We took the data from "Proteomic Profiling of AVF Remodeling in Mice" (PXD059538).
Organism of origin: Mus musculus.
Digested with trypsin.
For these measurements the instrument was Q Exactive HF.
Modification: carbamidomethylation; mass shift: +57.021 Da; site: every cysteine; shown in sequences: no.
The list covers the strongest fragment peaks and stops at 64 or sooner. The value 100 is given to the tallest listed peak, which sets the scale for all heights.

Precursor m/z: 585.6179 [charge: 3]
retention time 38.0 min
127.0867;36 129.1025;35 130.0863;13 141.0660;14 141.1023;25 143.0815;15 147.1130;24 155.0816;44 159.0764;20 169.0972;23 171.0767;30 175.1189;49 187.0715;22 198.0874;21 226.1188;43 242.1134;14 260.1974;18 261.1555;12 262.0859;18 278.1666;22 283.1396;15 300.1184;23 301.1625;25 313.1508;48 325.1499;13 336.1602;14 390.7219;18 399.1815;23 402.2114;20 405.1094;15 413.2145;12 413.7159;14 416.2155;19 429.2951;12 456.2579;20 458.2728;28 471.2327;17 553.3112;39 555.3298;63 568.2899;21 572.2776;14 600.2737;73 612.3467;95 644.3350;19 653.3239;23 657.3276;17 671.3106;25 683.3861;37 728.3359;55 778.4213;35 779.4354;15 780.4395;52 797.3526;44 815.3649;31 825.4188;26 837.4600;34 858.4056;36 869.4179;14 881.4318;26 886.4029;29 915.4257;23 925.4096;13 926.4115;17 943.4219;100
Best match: none found
Precursor neutral mass: 1753.832 Da